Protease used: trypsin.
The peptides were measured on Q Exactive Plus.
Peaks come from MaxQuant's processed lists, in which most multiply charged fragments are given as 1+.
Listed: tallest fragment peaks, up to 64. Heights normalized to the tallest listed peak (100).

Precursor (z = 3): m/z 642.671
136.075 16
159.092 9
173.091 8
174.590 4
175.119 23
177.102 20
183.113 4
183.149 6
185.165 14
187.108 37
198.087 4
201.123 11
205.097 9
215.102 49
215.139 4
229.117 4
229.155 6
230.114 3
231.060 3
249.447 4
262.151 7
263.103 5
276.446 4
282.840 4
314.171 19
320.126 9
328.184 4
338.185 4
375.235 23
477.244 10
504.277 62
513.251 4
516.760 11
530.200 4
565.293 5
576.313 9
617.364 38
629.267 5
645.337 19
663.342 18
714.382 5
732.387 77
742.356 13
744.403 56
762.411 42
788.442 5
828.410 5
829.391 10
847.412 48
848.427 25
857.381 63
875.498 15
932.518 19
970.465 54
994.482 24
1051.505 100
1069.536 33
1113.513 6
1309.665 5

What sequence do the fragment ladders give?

Precursor: m/z 642.671; charge: 3+; neutral mass: 1924.991 Da.

Series: y; read from: C-terminus; start: water plus a proton (19.018):
y1 175.119: +156.101 = R
y2 262.151: +87.032 = S
y3 375.235: +113.084 = L/I
y4 504.277: +129.042 = E
y5 617.364: +113.087 = L/I
y6 732.387: +115.023 = D
y7 847.412: +115.025 = D
y8 994.482: +147.070 = F
y9 1051.505: +57.023 = G
The last y ion falls 874.49 short of MH+, which corresponds to an unread stretch

The b ladder begins at 1.007 (a proton) and is read from the N-terminus:
b? 576.313: +575.306 = an unread stretch
b? 663.342: +87.029 = S
b? 762.411: +99.069 = V
b? 875.498: +113.087 = L/I
b? 932.518: +57.020 = G

These steps get as far as [gap 575.306]SVLGFDDLELSR, leaving the gaps open. Read L as L or I.

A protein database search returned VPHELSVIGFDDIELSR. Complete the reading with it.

VPHEL accounts for the 575.306 gap (calc. 575.307).
Its calculated mass is 1924.989 Da, and the precursor gives 1924.991.

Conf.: secure, 99%
Ion assignments: y1 = 175.119; internal GF-CO = 177.102; internal LS-H2O = 183.113; internal SV = 187.108; internal LS = 201.123; internal GF = 205.097; internal DI = 229.117; internal DD = 231.060; y2 = 262.151; internal FD = 263.103; internal GFD = 320.126; y3 = 375.235; internal PHEL = 477.244; y4 = 504.277; b5 = 576.313; y5 = 617.364; b6-H2O = 645.337; b6 = 663.342; y6-H2O = 714.382; y6 = 732.387; b7-H2O = 744.403; b7 = 762.411; y7 = 847.412; b8 = 875.498; b9 = 932.518; y8 = 994.482; y9 = 1051.505